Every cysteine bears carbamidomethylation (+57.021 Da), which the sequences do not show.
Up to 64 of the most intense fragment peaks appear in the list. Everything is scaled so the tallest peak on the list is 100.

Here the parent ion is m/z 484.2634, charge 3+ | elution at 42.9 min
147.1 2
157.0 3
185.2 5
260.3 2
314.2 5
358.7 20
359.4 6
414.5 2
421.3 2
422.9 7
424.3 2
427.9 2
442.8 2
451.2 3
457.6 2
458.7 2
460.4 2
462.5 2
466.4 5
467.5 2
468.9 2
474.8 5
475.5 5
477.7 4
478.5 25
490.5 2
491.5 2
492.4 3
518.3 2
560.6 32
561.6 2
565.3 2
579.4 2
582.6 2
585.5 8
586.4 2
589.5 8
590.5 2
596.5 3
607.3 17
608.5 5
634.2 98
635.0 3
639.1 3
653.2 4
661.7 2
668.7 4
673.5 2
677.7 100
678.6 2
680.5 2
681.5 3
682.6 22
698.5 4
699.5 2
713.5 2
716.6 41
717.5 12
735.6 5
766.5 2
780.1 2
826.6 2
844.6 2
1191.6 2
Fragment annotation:
| m/z | ion |
|---|---|
| 185.2 | b2 |
| 314.2 | b3-H2O |
| 358.7 | y6^2+ |
| 422.9 | y7^2+ |
| 490.5 | y4 |
| 518.3 | b5-H2O |
| 560.6 | y10^2+ |
| 589.5 | b6-H2O |
| 590.5 | b6-H2O M+1 |
| 596.5 | b11^2+ |
| 607.3 | b6 |
| 608.5 | b6 M+1 |
| 634.2 | y11^2+ |
| 653.2 | b12^2+ |
| 677.7 | y12^2+ |
| 716.6 | y6 |
| 717.5 | y6 M+1 |
| 735.6 | b7 |
| 1191.6 | b11 |
Rank 1: PSFFGAKPEMVIK
Confidence in the match: firm, 99%
PTMs: none
Molecular formula: C69H107N15O17S
Precursor error: -0.4 ppm
Bond coverage: 8 of 12
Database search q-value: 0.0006
Neutral mass: 1449.768 Da

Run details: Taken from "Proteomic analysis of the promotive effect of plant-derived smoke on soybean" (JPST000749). Conditions of this sample: organism: Glycine max (soybean). Protease used: trypsin. MS/MS acquired on LTQ Orbitrap. Fragment tolerance: 0.5 m/z.